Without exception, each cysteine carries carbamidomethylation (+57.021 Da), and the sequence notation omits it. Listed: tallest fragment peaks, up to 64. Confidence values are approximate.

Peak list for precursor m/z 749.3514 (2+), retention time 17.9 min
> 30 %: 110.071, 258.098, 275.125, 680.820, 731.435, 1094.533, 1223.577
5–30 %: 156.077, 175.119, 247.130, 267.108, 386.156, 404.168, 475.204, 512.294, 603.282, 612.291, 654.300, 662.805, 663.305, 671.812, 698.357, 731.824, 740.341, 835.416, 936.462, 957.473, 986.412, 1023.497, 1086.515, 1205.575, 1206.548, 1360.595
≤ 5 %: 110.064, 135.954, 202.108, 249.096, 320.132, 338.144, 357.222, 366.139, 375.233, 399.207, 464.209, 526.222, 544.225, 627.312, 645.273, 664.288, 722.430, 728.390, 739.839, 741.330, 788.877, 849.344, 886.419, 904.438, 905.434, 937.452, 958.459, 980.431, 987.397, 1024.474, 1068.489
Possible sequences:
1. HHEASTHADISRH (0.99)
Mods: none | Formula: C61H92N24O21 | Calculated mass: 1496.6869 Da | Bonds covered: 10 of 12 | Protein: Filaggrin (FLG, P20930) | Protein's organism: Homo sapiens | Observed mass: 1496.688 Da | Cleavage: one end was not made by the enzyme | Order not fixed by the main ion series: A8-D9, S11-R12
Labelled peaks:
Imm-H 110.071
y1 156.077
a2 247.130
internal-HE-H2O 249.096
internal-HE 267.108
b2 275.125
internal-HEA-H2O 320.132
internal-HEA 338.144
internal-ISR 357.222
b3-H2O 386.156
y3 399.207
b3 404.168
b4 475.204
y4 512.294
b5-H2O 544.225
y11-H2O++ 603.282
y11++ 612.291
b6-H2O 645.273
b12-H2O++ 662.805
b12-NH3++ 663.305
b12++ 671.812
y12++ 680.820
y6 698.357
prec-H2O++ 740.341
y7 835.416
y8 936.462
b9 986.412
y9 1023.497
y10 1094.533
y11-H2O 1205.575
y11-NH3 1206.548
y11 1223.577

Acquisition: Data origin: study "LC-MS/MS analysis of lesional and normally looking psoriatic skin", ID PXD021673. The biological material was derived from Homo sapiens. Protein digestion was performed with trypsin. Instrument used: Q Exactive. Fragmentation used: HCD.